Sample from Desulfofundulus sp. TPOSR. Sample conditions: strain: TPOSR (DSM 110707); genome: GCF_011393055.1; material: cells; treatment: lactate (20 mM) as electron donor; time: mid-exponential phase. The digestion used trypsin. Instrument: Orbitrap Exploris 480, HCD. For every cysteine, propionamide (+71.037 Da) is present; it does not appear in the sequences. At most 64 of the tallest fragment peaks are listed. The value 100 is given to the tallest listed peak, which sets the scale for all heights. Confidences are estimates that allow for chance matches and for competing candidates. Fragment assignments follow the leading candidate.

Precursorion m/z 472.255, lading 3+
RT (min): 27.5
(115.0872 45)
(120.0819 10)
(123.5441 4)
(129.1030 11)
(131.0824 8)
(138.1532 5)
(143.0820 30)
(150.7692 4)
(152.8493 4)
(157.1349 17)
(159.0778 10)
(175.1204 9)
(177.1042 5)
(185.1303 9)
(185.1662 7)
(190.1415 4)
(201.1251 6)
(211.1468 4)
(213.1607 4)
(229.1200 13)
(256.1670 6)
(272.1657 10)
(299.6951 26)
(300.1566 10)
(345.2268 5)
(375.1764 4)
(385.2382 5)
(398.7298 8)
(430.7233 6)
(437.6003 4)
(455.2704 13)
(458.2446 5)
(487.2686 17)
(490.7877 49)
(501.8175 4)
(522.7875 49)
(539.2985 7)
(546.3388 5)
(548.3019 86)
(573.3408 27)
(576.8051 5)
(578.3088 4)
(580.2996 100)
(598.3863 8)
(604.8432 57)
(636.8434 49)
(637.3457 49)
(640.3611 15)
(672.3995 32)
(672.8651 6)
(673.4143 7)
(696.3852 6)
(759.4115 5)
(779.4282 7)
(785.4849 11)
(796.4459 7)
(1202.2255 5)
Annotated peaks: y10++ = 580.30; y10-CH4SO++ = 548.30; y11-CH4SO++ = 604.84; y9-CH4SO++ = 490.79; y9++ = 522.79; y11++ isotope = 637.35; y11++ = 636.84; a2 = 115.09; b2 = 143.08; y5++ = 299.70; y8++ = 487.27; y8-CH4SO++ = 455.27; int(ALD) = 300.16; y1 = 175.12; y5 = 598.39; y7-CH4SO++ = 398.73; y7-CH4SO = 796.45; y7++ = 430.72; y6-NH3 = 696.39; b3 = 256.17
Ranking: {"AALDAIM[Oxidation]DLGRPR": "99%"}
PTMs: oxidation on M7 | Formula: C59H103N19O19S | Calculated mass: 1413.7398 Da | Backbone bonds with an ion: 7 of 12 | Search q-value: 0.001 | Neutral mass: 1413.743 Da